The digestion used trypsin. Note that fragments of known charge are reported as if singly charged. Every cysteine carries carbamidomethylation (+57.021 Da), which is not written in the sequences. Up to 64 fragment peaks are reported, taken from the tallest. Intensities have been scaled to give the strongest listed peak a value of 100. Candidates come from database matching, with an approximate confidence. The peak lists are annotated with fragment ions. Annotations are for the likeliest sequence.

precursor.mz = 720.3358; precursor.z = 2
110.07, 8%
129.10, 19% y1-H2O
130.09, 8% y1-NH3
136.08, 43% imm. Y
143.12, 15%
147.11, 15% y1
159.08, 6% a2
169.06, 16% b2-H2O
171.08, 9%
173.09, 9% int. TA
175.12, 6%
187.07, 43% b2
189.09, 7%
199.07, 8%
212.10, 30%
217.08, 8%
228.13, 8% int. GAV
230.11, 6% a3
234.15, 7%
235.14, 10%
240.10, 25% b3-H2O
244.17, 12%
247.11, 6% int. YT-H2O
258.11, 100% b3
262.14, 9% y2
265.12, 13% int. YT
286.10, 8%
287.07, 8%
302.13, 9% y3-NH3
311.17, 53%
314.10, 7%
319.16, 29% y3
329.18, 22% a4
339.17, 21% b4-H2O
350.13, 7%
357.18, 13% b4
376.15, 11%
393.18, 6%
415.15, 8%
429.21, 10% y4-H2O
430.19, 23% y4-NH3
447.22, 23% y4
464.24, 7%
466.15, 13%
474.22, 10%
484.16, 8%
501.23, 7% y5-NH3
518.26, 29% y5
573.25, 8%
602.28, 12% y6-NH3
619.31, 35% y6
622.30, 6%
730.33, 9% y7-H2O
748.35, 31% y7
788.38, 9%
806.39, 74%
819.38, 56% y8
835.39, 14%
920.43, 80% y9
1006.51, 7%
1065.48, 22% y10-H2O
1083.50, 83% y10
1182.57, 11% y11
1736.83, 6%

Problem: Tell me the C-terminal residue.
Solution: Lysine, i.e. K.

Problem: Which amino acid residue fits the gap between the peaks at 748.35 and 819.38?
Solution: A difference of 71.03 is observed; it matches alanine (A), residue mass 71.04.

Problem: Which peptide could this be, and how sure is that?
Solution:
#1 EGAVYTAETAQGDK [firm]

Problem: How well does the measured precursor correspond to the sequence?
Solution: That is an error of -0.4 ppm, since the calculated m/z is 720.3361.

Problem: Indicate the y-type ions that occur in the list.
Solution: y1, y2, y3, y4, y5, y6, y7, y8, y9, y10 and y11.

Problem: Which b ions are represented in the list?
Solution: b2, b3 and b4.

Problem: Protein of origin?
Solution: Valine--tRNA ligase (LOC118269317, A0A9R0DXX1, Spodoptera frugiperda), residues 88 to 101.